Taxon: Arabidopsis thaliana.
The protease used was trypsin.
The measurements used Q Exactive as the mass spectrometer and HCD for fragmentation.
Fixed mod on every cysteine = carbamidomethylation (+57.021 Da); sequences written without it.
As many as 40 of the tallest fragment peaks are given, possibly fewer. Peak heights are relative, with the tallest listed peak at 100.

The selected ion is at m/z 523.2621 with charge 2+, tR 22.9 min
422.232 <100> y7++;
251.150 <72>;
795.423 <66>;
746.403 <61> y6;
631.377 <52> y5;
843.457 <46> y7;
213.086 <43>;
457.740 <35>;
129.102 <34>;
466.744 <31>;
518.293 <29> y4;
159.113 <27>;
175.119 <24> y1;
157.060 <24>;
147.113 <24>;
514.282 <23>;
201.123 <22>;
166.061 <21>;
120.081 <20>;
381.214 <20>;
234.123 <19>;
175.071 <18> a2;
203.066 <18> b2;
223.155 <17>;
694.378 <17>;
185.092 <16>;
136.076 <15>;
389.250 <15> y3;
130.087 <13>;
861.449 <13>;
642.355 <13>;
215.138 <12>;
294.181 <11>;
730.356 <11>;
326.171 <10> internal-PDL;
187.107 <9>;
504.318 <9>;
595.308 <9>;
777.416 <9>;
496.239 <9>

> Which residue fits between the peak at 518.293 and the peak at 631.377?
The gap amounts to 113.084; the matching residue is leucine or isoleucine (L/I) at residue mass 113.084.

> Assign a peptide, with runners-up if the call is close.
SDPDLETLR
Match confidence: 99%
Could also be: none found
Likely also present: LHTVVDSFK (2+, m/z 523.29): y1 (147.113); b2 (251.150); y2 (294.181); y3 (381.214); y4 (496.239); y5 (595.308); y6 (694.378); y7 (795.423)